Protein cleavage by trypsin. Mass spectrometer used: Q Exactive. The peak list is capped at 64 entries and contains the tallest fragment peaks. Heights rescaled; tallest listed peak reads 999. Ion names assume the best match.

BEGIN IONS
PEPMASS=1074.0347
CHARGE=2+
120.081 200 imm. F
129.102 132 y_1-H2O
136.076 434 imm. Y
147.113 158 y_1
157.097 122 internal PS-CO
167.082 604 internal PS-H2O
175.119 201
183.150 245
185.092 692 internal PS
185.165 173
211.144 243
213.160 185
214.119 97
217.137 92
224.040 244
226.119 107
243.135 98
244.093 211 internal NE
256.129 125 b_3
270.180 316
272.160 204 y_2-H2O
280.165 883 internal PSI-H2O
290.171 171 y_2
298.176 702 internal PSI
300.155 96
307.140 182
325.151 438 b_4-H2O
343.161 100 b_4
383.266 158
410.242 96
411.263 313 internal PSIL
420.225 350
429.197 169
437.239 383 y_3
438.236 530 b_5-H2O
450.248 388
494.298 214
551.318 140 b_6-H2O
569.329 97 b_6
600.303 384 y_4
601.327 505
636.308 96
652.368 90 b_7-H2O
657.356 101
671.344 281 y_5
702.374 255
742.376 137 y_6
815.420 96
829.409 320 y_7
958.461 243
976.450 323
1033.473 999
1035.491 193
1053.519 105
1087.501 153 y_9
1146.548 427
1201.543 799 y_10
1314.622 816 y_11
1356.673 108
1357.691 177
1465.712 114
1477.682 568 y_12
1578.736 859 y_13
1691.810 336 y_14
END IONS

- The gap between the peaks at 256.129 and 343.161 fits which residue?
  They sit 87.032 apart, and that matches serine (S) (residue mass 87.032).

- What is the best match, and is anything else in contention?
  * SAPSILTYLNEESAAYFE(me)K: 0.90

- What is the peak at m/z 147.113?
  m/z 147.113 represents y_1, namely the last residue (K), charge 1+.